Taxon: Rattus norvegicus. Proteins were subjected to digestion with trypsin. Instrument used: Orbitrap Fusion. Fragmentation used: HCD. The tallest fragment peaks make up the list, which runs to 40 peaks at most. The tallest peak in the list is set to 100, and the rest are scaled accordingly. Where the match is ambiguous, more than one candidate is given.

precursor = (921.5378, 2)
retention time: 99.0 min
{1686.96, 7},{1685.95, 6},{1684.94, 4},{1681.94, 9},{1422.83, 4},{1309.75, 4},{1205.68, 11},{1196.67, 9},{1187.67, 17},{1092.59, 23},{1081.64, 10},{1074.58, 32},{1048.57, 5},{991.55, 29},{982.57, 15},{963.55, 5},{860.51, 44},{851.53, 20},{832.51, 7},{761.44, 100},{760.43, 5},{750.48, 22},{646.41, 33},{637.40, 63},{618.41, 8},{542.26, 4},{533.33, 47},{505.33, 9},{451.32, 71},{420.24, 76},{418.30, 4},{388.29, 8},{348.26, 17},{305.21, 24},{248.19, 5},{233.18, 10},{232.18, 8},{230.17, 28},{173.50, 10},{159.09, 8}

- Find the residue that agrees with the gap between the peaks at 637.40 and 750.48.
  Peak-to-peak difference 113.08; matches leucine or isoleucine (L/I), residue mass 113.08.

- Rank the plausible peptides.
    [TMTpro]-DLIDVMTLWK[TMTpro]	firm, 99%

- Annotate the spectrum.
  451.32  y1
637.40  y2
750.48  y3
851.53  y4
982.57  y5
1081.64  y6
1196.67  y7
1309.75  y8
1422.83  y9
420.24  b1
533.33  b2
646.41  b3
761.44  b4
860.51  b5
991.55  b6
1092.59  b7
1205.68  b8
1074.58  b7-H2O
1187.67  b8-H2O
505.33  a2
618.41  a3
832.51  a5
963.55  a6
159.09  immonium W
305.21  whole tag